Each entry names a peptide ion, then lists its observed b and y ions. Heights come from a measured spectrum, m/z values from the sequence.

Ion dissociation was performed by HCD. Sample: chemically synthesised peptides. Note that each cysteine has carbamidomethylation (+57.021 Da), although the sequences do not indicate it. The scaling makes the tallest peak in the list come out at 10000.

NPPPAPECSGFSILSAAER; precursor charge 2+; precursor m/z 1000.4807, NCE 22
175.119: 86 (y(1)+)
212.103: 338 (b(2)+)
304.162: 36 (y(2)+)
309.156: 337 (b(3)+)
375.199: 51 (y(3)+)
406.208: 18 (b(4)+)
446.236: 51 (y(4)+)
477.246: 334 (b(5)+)
533.268: 139 (y(5)+)
646.352: 103 (y(6)+)
703.341: 48 (b(7)+)
759.436: 27 (y(7)+)
762.362: 163 (y(14)++)
797.880: 46 (y(15)++)
846.406: 127 (y(16)++)
894.933: 10000 (y(17)++)
943.459: 3652 (y(18)++)
950.404: 20 (b(9)+)
993.536: 19 (y(9)+)
1050.558: 59 (y(10)+)
1137.590: 51 (y(11)+)
1241.526: 14 (b(12)+)
1297.620: 83 (y(12)+)
1354.610: 25 (b(13)+)
1426.663: 35 (y(13)+)
1467.694: 33 (b(14)+)
1523.716: 576 (y(14)+)
1554.726: 16 (b(15)+)
1594.753: 45 (y(15)+)
1691.806: 318 (y(16)+)
1788.859: 630 (y(17)+)
1825.843: 24 (b(18)+)

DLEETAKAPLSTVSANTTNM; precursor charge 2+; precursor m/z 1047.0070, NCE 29
150.058: 351 (y(1)+)
229.118: 1487 (b(2)+)
264.101: 3525 (y(2)+)
358.161: 1538 (b(3)+)
365.149: 2480 (y(3)+)
466.197: 1619 (y(4)+)
487.203: 1616 (b(4)+)
580.240: 1481 (y(5)+)
588.251: 1433 (b(5)+)
628.822: 499 (b(12)++)
651.277: 482 (y(6)+)
659.288: 2213 (b(6)+)
678.356: 251 (b(13)++)
721.872: 663 (b(14)++)
738.309: 1730 (y(7)+)
787.383: 1235 (b(7)+)
837.377: 635 (y(8)+)
858.420: 10000 (b(8)+)
864.936: 2360 (b(17)++)
915.460: 338 (b(18)++)
938.425: 355 (y(9)+)
955.473: 971 (b(9)+)
1025.457: 540 (y(10)+)
1068.557: 3103 (b(10)+)
1155.589: 1184 (b(11)+)
1235.594: 1569 (y(12)+)
1256.637: 1002 (b(12)+)
1306.631: 478 (y(13)+)
1355.705: 2190 (b(13)+)
1434.726: 294 (y(14)+)
1442.737: 727 (b(14)+)
1513.774: 812 (b(15)+)

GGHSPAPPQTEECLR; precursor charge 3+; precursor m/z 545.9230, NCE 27
175.119: 1075 (y(1)+)
252.109: 764 (b(3)+)
254.119: 350 (b(6)++)
302.646: 10000 (b(7)++)
339.141: 2128 (b(4)+)
351.172: 4622 (b(8)++)
404.187: 635 (y(6)++)
415.201: 3533 (b(9)++)
436.194: 569 (b(5)+)
448.234: 1022 (y(3)+)
465.725: 1475 (b(10)++)
507.231: 9897 (b(6)+)
516.743: 1952 (y(8)++)
530.246: 807 (b(11)++)
565.269: 8096 (y(9)++)
577.276: 2976 (y(4)+)
604.284: 1760 (b(7)+)
706.319: 4170 (y(5)+)
761.359: 1254 (y(13)++)
807.367: 9390 (y(6)+)
829.395: 862 (b(9)+)
935.425: 1727 (y(7)+)
1032.478: 2798 (y(8)+)

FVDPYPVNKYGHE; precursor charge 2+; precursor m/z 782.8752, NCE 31
148.060: 134 (y(1)+)
247.144: 1639 (b(2)+)
285.119: 952 (y(2)+)
342.141: 707 (y(3)+)
362.171: 2219 (b(3)+)
423.709: 68 (y(7)++)
459.224: 653 (b(4)+)
472.235: 4124 (y(8)++)
505.204: 819 (y(4)+)
553.767: 1379 (y(9)++)
602.293: 2367 (y(10)++)
622.287: 336 (b(5)+)
633.299: 882 (y(5)+)
659.807: 1157 (y(11)++)
709.341: 205 (y(12)++)
709.349: 205 (b(12)++)
719.340: 79 (b(6)+)
747.342: 1853 (y(6)+)
818.408: 65 (b(7)+)
846.410: 837 (y(7)+)
943.463: 10000 (y(8)+)
1106.526: 889 (y(9)+)
1203.579: 2622 (y(10)+)
1280.631: 102 (b(11)+)
1318.606: 906 (y(11)+)

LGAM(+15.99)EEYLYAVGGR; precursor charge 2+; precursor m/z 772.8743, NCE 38
171.113: 5630 (b(2)+)
175.119: 3242 (y(1)+)
232.140: 761 (y(2)+)
242.150: 5088 (b(3)+)
289.162: 6421 (y(3)+)
388.230: 3545 (y(4)+)
389.185: 1304 (b(4)+)
459.267: 6577 (y(5)+)
518.228: 463 (b(5)+)
622.331: 9814 (y(6)+)
735.415: 7212 (y(7)+)
898.478: 10000 (y(8)+)
1027.521: 6313 (y(9)+)
1156.563: 5479 (y(10)+)

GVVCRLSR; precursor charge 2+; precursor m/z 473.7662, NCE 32
157.097: 7085 (b(2)+)
175.119: 10000 (y(1)+)
256.166: 1862 (b(3)+)
262.151: 2181 (y(2)+)
266.172: 701 (y(4)++)
346.187: 1056 (y(5)++)
375.235: 3228 (y(3)+)
386.710: 445 (b(7)++)
395.721: 2676 (y(6)++)
445.255: 884 (y(7)++)
531.336: 436 (y(4)+)
572.297: 2212 (b(5)+)
685.381: 1218 (b(6)+)
691.367: 944 (y(5)+)
772.413: 4146 (b(7)+)
790.435: 4631 (y(6)+)